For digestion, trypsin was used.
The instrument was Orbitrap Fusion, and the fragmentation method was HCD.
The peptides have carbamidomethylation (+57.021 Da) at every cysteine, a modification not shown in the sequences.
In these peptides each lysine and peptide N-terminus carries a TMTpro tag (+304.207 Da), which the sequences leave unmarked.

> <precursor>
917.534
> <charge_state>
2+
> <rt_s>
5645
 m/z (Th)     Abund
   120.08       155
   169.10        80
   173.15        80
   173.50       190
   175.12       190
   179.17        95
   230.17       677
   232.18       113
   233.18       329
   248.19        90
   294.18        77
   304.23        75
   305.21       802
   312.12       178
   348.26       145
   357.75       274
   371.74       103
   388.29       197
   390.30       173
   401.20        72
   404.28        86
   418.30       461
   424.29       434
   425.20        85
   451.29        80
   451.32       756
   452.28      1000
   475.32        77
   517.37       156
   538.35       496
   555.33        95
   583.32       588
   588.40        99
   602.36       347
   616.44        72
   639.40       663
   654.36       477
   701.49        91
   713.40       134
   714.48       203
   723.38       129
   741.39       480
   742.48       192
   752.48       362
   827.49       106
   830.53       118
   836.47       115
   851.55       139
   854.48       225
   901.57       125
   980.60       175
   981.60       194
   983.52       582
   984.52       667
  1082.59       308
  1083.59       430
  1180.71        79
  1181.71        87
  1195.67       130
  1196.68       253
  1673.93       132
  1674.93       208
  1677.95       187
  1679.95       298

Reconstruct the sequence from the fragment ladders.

Precursor neutral mass is 1833.053 Da (m/z 917.534, charge state 2+).

y series, read from the C-terminus, beginning at water plus a proton (19.018):
y1 451.32: +432.30 = K(+304.21)
y2 538.35: +87.03 = S
y3 639.40: +101.05 = T
y4 752.48: +113.08 = L/I
y5 851.55: +99.07 = V
y6 980.60: +129.05 = E
y8 1180.71: +200.11 = possibly L/I + S, or T + V (order not shown)
Remainder from the last y ion to MH+: 653.35 = possibly W + Y, after taking off the terminal +304.21 (order not shown)

We read the b series from the N-terminus, starting from a proton (1.007):
b1 452.28: +451.27 = F with the terminal +304.21
b2 583.32: +131.04 = M
b3 654.36: +71.04 = A
b4 741.39: +87.03 = S
b5 854.48: +113.09 = L/I
b6 983.52: +129.04 = E
b7 1082.59: +99.07 = V
b8 1195.67: +113.08 = L/I
Last b -> MH+ - H2O (whole peptide): 620.38 = an open gap

Calculated mass 1833.057 Da; matched peptide FMASIEVITSK. The ladders do not distinguish L from I.

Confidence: high
Peak identities:
120.08 imm F
305.21 intact tag
401.20 int ASIE
424.29 a1
451.32 y1
452.28 b1
538.35 y2
555.33 a2
583.32 b2
639.40 y3
654.36 b3
713.40 a4
723.38 b4-H2O
741.39 b4
752.48 y4
836.47 b5-H2O
851.55 y5
854.48 b5
980.60 y6
981.60 y6 13C
983.52 b6
984.52 b6 13C
1082.59 b7
1180.71 y8
1181.71 y8 13C
1195.67 b8